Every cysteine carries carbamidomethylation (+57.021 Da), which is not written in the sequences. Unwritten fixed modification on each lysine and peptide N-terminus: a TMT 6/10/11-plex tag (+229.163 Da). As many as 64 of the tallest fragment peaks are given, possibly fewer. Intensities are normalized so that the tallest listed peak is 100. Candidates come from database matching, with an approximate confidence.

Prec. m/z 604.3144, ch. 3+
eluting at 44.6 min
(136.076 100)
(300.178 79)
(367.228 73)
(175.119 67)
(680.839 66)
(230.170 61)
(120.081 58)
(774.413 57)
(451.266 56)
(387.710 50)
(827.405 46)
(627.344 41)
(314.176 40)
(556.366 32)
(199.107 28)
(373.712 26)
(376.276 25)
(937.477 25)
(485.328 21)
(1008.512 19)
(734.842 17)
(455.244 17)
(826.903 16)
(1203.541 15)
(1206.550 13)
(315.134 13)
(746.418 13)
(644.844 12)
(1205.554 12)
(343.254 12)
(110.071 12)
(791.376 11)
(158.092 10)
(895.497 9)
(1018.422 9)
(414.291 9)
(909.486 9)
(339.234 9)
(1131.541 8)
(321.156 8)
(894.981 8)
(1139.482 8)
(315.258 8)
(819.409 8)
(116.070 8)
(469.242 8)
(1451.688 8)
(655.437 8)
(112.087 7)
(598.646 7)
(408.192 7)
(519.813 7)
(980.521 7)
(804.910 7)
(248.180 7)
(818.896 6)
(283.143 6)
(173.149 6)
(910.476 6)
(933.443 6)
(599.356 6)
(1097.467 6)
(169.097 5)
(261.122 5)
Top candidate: LAAAVSNFGYDLYR with a sodium ion in place of a proton (+21.982 Da) (unlocalised)
Posterior probability: 90%
Observed mass: 1809.921 Da
Fragment ions:
136.076,Imm-Y
175.119,y1
230.170,cleaved tag
120.081,Imm-F
451.266,y3
556.366,b4
485.328,b3
734.842,y13++
343.254,b1
158.092,y1-NH3
414.291,b2
321.156,y2-NH3
1139.482,y9-NH3
315.258,a1
655.437,b5
112.087,Imm-R-NH3

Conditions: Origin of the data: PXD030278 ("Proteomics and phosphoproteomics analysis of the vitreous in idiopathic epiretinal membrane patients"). The sample was sourced from Homo sapiens. Conditions of this sample: material: vitreous humor. Protease: trypsin. For these measurements the instrument was Orbitrap Exploris 480 and fragmentation was done by HCD.